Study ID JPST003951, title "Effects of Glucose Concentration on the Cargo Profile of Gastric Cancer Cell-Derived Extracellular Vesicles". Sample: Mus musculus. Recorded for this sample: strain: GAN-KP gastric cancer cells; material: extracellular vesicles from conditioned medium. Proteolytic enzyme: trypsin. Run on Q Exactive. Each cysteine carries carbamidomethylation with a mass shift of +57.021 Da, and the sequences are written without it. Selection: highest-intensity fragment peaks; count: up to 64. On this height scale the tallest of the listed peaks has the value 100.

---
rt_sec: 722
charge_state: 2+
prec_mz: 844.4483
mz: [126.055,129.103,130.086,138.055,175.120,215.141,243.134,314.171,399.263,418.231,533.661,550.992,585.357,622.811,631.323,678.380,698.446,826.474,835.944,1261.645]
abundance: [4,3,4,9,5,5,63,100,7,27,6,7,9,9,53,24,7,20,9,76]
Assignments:
678.380  y(5)
1261.645  y(11)
631.323  y(11)++
243.134  b(2) +LE
314.171  b(3) +A
129.103  y(1)-H2O
130.086  y(1)-NH3
622.811  y(11)-NH3++
215.141  a(2)
ID: LEAIPNSGLDHTHRK
Assignment confidence: 90%
Mods: none | Elemental formula: C72H118N24O23 | Precursor mass error: +1.1 ppm | Cleavages seen: 4 of 14 | Organism: Mus musculus | Observed mass: 1686.882 Da